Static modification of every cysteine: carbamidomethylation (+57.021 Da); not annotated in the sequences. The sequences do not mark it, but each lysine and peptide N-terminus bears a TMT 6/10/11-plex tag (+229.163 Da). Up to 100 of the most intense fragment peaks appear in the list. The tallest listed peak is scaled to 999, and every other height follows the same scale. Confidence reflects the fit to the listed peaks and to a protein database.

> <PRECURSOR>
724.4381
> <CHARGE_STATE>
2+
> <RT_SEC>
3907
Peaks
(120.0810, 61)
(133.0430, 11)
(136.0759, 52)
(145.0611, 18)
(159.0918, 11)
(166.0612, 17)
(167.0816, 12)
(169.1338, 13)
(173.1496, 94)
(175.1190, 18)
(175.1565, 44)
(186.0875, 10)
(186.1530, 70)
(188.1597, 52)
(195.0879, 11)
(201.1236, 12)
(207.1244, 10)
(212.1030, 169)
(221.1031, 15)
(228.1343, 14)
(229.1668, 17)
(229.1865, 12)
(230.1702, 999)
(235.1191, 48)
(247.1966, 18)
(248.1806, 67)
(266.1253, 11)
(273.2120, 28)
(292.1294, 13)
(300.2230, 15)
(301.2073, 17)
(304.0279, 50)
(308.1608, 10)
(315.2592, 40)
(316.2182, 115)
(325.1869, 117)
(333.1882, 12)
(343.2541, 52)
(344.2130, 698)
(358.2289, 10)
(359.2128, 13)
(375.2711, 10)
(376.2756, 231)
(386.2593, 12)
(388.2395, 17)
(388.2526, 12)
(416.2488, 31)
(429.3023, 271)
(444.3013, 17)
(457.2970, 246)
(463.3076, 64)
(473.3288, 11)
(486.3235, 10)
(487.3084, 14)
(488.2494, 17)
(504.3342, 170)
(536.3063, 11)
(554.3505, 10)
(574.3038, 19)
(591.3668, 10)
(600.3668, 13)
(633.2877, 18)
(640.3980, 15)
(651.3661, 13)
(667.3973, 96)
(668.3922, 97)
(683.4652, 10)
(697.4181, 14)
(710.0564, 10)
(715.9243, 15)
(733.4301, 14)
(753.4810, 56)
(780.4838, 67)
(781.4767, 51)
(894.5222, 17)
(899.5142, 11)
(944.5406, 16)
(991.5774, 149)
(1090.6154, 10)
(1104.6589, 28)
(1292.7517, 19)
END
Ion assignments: y1 = 376.2756, y2 = 504.3342, y3 = 667.3973, y4 = 780.4838, y5 = 894.5222, y6 = 991.5774, y7 = 1104.6589, b1 = 344.2130, b2 = 457.2970, b3 = 554.3505, b4 = 668.3922, b5 = 781.4767, b6 = 944.5406, y2-H2O = 486.3235, y2-NH3 = 487.3084, b4-NH3 = 651.3661, a1 = 316.2182, a2 = 429.3023, a4 = 640.3980, a5 = 753.4810, parent-NH3(2+) = 715.9243, internal PN = 212.1030, internal NL = 228.1343, internal YQ = 292.1294, internal LPN = 325.1869, internal PNLY = 488.2494, Y immonium = 136.0759, intact tag = 230.1702
Candidates, best first: {"NLPNLYQK": "99%"}
Modified residues: only the fixed ones | Chemical formula: C61[13C]8H112N14[15N]2O17 | Calculated monoisotopic mass: 1446.8600 Da | Precursor mass error: +1.1 ppm | Matched intensity: 75% | From protein: Stress-induced-phosphoprotein 1 (Stip1, Q60864) | Termini: one end was not made by the enzyme | Order taken from the database: none

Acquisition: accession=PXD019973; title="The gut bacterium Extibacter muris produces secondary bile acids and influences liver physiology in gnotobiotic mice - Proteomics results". This one is from Mus musculus. Experimental condition: material: liver. Digestion: trypsin. The mass spectrometer was Q Exactive HF.